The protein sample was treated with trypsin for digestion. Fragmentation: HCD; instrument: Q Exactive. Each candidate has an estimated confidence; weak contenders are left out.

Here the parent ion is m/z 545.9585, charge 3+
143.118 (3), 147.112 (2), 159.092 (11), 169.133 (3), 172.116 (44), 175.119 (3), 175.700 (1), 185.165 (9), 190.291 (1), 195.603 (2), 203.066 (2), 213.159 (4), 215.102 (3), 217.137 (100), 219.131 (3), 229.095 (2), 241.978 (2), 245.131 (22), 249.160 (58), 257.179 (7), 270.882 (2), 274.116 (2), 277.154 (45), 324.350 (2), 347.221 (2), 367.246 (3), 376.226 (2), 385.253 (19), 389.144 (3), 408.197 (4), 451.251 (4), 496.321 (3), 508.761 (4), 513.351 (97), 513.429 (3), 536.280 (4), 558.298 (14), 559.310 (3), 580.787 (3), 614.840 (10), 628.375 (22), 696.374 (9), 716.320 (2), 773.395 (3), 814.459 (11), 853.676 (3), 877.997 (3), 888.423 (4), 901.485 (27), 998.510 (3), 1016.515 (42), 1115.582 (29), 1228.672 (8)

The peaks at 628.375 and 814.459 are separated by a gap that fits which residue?
Delta = 186.084; match: tryptophan (W) (residue mass 186.079).

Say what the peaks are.
147.11 -> y1, 513.35 -> y4, 257.18 -> y4²⁺, 628.38 -> y5, 814.46 -> y6, 901.49 -> y7, 451.25 -> y7²⁺, 1016.52 -> y8, 508.76 -> y8²⁺, 1115.58 -> y9, 558.30 -> y9²⁺, 1228.67 -> y10, 614.84 -> y10²⁺, 696.37 -> y11²⁺, 245.13 -> b2, 408.20 -> b3, 496.32 -> y4-NH3, 998.51 -> y8-H2O, 217.14 -> a2, 185.17 -> internal-LV-CO, 203.07 -> internal-DS, 213.16 -> internal-LV, 215.10 -> internal-VD, 249.16 -> internal-IY-CO, 274.12 -> internal-SW, 277.15 -> internal-IY, 367.25 -> internal-PLR, 376.23 -> internal-YLV, 389.14 -> internal-DSW, 159.09 -> immonium W

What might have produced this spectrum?
MIYLVDSWDPLRK (99%)

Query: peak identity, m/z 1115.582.
The peak at m/z 1115.582 is assigned to y9, which represents the last 9 residues (VDSWDPLRK), charge 1+.

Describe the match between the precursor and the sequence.
m/z calculated: 545.9570. Resulting error: +2.8 ppm.

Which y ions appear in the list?
y1, y4, y5, y6, y7, y8, y9, y10 and y11.

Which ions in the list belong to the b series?
b2 and b3.